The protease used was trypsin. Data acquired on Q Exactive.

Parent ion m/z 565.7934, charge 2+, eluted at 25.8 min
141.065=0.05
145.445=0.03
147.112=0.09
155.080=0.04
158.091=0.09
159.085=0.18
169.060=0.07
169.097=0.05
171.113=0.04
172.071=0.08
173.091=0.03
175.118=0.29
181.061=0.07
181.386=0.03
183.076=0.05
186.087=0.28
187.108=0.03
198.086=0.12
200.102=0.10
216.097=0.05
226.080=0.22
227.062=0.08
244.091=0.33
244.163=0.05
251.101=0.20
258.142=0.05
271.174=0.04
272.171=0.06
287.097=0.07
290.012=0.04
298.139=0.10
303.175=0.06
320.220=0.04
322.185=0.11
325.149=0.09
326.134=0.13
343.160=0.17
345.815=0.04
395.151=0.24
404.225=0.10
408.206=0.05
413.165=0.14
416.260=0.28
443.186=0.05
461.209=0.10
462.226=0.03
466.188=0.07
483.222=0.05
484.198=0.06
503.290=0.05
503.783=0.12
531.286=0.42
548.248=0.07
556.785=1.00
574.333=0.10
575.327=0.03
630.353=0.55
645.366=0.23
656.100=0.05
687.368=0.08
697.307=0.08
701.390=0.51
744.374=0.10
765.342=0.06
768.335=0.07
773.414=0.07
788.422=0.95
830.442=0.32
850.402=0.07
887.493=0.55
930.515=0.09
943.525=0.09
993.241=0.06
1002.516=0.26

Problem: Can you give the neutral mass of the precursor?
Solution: 1129.572 Da, i.e. (m/z − 1.00728) × 2.

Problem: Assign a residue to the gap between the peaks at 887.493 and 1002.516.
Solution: Observed 115.023, residue mass 115.027, matched to aspartate (D).

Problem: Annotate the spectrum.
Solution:
175.118,y1
303.175,y2
416.260,y3
531.286,y4
630.353,y5
701.390,y6
788.422,y7
887.493,y8
1002.516,y9
244.091,b2
343.160,b3
158.091,y1-NH3
226.080,b2-H2O
227.062,b2-NH3
325.149,b3-H2O
326.134,b3-NH3
413.165,b4-NH3
483.222,b5-H2O
484.198,b5-NH3
697.307,b7-H2O
216.097,a2
556.785,precursor-H2O^2+
169.097,internal VS-H2O
171.113,internal AV
187.108,internal VS
258.142,internal VSA

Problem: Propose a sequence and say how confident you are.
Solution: QDVSAVDLQR [very strong]
Looks chimeric with: ANLGQAAVSAAR, 2+, precursor 564.81. Ions: b2 186.087, y4 404.225, y5 503.290, y7 645.366, y9 830.442, y10 943.525